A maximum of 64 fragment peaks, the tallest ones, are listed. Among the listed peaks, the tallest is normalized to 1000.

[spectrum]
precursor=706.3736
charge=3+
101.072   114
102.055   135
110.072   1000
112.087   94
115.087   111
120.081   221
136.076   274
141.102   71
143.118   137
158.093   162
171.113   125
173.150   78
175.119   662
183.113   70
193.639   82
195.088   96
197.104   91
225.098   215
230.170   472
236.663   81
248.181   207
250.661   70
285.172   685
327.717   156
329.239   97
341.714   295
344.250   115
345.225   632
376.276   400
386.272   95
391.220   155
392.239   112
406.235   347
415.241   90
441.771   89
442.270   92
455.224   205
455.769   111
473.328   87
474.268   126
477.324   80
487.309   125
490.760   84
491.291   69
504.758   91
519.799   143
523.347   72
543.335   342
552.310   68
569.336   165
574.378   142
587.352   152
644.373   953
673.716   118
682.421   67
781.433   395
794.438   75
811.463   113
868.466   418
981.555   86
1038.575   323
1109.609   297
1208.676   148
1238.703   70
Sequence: [+229.1629]-RNS[+79.9663]IEVAGLSHGLEGLR (almost certain)
Modified residues: a TMT 6/10/11-plex tag on the N-terminus and phosphorylation on S3 | Precursor error: -0.2 ppm | Share of listed intensity explained: 72% | From protein: Tyrosine-protein phosphatase non-receptor type 21 (PTPN21, Q16825) | Location: 635-651 | Precursor neutral mass: 2116.099 Da
Interpreted peaks:
102.055 imm. E
110.072 imm. H
112.087 imm. R-NH3
143.118 int. VA-CO
158.093 y1-NH3+
171.113 int. VA
175.119 y1+
193.639 b1++
195.088 int. HG
197.104 int. SH-CO
225.098 int. SH
230.170 tag ion
250.661 b2++
285.172 b3-H3PO4++
341.714 b4-H3PO4++
345.225 y3+
386.272 b1+
391.220 y7++
406.235 b5-H3PO4++
455.224 b5++
455.769 b6-H3PO4++
474.268 y4+
504.758 b6++
569.336 b3-H3PO4+
587.352 y5+
644.373 y6+
673.716 precursor-H3PO4+++
682.421 b4-H3PO4+
781.433 y7+
811.463 b5-H3PO4+
868.466 y8+
981.555 y9+
1038.575 y10+
1109.609 y11+
1208.676 y12+
1238.703 b10-H3PO4+

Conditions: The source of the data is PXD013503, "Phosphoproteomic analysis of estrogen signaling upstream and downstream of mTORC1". The sample analysed here came from Homo sapiens. Conditions of this sample: strain: MCF-7; material: cells; mixed conditions: estrogen; estrogen plus rapamycin. Which instrument? Q Exactive.